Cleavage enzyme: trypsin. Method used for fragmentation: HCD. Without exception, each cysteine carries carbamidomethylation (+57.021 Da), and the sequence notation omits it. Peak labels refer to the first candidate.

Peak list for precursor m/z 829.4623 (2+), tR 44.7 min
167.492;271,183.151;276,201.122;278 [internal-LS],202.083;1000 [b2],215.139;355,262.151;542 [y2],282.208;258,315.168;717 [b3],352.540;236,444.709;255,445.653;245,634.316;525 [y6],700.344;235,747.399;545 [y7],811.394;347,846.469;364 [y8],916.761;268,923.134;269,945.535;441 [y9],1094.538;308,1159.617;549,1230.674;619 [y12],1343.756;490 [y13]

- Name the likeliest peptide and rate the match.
  SNILADVVVLGLSDSR (99%)

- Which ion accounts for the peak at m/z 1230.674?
  The identity of the m/z 1230.674 peak is y12: the last 12 residues (ADVVVLGLSDSR), charge 1+.